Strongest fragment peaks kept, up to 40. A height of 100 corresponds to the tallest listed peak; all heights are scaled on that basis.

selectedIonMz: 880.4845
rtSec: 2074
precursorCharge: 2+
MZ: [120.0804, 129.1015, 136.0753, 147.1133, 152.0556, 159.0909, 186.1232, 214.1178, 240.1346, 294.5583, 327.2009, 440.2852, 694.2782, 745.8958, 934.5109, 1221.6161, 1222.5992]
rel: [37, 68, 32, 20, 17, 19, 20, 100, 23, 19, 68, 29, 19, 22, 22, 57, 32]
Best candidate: NVILVMTTNAGVAETVK [90%]
Modifications: none | Molecular formula: C76H134N20O25S | Precursor mass error: -0.3 ppm | Matched intensity: 60% | Bond coverage: 5 of 16 | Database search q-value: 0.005 | Protein: ATP-dependent Clp protease, ATP-binding subunit ClpA (VC_1144, Q9KSW2) | Order taken from the database: N1-V2, M6-V16
Peak identities:
129.1015  y1-H2O
147.1133  y1
186.1232  a2
214.1178  b2
327.2009  b3
440.2852  b4
1221.6161  y12

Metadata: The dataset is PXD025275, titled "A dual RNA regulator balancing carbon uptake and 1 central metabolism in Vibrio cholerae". The sample derives from Vibrio cholerae O1 biovar El Tor str. N16961. Conditions of this sample: material: cell lysate immunoprecipitate; genotype: wild type with SPA-tagged vcdP over-expression plasmid; treatment: anti-FLAG pull-down; medium: LB; time: mid-log phase. Proteins were subjected to digestion with trypsin. Acquisition details: instrument Q Exactive Plus, fragmentation HCD.